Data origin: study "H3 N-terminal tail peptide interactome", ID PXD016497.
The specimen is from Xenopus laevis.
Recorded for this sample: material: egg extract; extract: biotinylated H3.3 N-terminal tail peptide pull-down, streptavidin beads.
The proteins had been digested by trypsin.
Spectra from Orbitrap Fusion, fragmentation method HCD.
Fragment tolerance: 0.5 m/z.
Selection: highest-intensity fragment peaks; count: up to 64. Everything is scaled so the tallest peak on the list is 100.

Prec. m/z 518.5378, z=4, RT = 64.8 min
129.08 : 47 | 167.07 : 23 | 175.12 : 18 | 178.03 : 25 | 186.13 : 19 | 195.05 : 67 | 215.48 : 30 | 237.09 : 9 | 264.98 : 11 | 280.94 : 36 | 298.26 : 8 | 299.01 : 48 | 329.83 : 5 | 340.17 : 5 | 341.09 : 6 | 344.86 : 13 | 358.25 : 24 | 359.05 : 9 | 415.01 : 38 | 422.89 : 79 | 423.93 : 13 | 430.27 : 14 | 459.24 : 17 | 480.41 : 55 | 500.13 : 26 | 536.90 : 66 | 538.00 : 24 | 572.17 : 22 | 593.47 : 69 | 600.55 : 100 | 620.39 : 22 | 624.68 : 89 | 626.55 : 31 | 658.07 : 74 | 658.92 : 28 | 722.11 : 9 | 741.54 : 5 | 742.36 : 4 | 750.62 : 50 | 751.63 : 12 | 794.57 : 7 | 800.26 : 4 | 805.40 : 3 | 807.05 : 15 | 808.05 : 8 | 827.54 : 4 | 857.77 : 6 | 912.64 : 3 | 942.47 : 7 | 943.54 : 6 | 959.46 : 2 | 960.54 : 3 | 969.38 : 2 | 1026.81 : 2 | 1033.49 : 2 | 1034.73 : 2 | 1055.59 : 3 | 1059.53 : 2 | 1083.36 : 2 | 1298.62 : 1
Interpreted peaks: 175.12 = y1; 430.27 = y3; 215.48 = y3(2+); 329.83 = y5(2+); 422.89 = y7(2+); 959.46 = y8; 480.41 = y8(2+); 536.90 = y9(2+); 593.47 = y10(2+); 722.11 = y12(2+); 750.62 = y13(2+); 807.05 = y14(2+); 857.77 = y15(2+); 626.55 = y16(3+); 195.05 = b2; 459.24 = b4; 572.17 = b5; 500.13 = b9(2+); 827.54 = y7-17; 942.47 = y8-17; 1055.59 = y9-17; 741.54 = y13-18(2+); 340.17 = b3-18; 167.07 = a2; 358.25 = b3 or y9(3+); 658.07 = y11(2+) or b12(2+)
Peptide matches:
1) GHYTIGKELIDSVLDRVR, high
Modifications: none; Elemental formula: C91H151N27O28; Mass error: -0.0 ppm; Explained intensity: 54%; Backbone bonds with an ion: 12 of 17; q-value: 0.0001